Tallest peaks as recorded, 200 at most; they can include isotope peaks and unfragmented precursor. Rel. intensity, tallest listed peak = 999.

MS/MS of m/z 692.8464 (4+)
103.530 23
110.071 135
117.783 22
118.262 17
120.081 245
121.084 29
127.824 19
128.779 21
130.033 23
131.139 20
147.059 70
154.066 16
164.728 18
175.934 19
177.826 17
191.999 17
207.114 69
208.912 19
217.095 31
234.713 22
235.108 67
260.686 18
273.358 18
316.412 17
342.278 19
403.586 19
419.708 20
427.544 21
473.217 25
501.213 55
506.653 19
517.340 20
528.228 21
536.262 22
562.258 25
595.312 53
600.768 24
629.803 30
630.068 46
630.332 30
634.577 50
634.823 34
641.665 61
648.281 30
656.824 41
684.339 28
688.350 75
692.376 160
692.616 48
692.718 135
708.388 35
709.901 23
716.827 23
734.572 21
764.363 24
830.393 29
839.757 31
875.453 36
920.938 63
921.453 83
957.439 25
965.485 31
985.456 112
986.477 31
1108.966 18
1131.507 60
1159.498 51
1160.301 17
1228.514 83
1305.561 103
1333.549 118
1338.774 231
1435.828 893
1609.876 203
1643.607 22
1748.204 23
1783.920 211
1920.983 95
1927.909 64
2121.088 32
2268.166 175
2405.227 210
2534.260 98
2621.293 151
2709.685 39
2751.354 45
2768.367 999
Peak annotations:
2768.367 prec
1435.828 y(10)
120.081 immonium F
1338.774 y(9)
1783.920 y(12)
2405.227 y(17)
1609.876 y(11)
2268.166 y(16)
2621.293 y(19)
110.071 immonium H
1333.549 b(10)
985.456 b(8)
1305.561 a(10)
2534.260 y(18)
1920.983 y(13)
688.350 prec-H2O++++
207.114 a(2)
235.108 b(2)
1131.507 a(9)
501.213 b(4)
595.312 y(12)+++
1159.498 b(9)
2121.088 y(15)
217.095 b(2)-H2O
648.281 b(5)
121.084 immonium F iso1
473.217 a(4)
709.901 y(10)-NH3++
131.139 reporter
Possible sequences:
* FSEHFSIHC(pam)C(pam)PPFTFLNSK(tmt)R: 0.99
PTMs: propionamide on C9, propionamide on C10 and a TMT 6/10/11-plex tag on K19
Monoisotopic mass: 2767.3566 Da
Precursor error: -0.0 ppm
Species: Mus musculus
Neutral mass: 2767.356 Da
Order taken from the database: S6-I7, P12-R20

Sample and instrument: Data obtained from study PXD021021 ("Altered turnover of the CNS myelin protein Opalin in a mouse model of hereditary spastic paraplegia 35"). Biological source: Mus musculus. Recorded for this sample: material: brain myelin; mixed conditions: wild type and FA2H knockout at 6, 13 and 17 months. Protease for the digest: trypsin. Acquired on LTQ Orbitrap Velos. These are deconvoluted peaks, so an ion of higher charge, the precursor included, can appear at its 1+ m/z.